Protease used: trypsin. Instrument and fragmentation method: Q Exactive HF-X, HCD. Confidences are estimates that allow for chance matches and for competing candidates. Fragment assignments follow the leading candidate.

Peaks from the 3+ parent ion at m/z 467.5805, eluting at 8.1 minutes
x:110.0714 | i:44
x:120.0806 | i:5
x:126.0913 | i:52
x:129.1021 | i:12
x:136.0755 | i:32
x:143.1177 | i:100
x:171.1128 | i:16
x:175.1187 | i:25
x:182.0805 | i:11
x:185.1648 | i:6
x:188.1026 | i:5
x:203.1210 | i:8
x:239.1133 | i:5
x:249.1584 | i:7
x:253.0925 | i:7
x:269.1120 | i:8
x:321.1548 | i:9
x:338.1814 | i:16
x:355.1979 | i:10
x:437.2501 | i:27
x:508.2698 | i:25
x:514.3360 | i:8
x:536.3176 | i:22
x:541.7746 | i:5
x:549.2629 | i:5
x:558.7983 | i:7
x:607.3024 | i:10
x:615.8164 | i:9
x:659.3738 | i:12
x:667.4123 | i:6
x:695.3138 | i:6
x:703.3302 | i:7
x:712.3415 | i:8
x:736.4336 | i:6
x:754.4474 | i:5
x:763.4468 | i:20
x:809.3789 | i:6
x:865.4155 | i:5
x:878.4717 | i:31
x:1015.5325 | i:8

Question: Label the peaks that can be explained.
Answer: 175.1187: y1 +R, 338.1814: y2 +Y, 437.2501: y3 +V, 536.3176: y4 +V, 763.4468: y6 +GK[+42.0106], 878.4717: y7 +D, 1015.5325: y8 +H, 508.2698: y8^2, 558.7983: y9^2 +T, 615.8164: y10^2 +N, 171.1128: b2 +GL, 695.3138: b7, 865.4155: b8 +K[+42.0106], 321.1548: y2-17, 607.3024: y10-17^2, 143.1177: a2, 239.1133: int(TH), 253.0925: int(HD), 110.0714: H immonium, 126.0913: K(ac)-17 immonium, 136.0755: Y immonium

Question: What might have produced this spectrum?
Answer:
- GLNTHDGK[+42.0106]VVYR 99%

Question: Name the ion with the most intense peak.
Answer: You are looking at a2 at m/z 143.1177, which corresponds to the first 2 residues (GL), charge 1+, minus CO.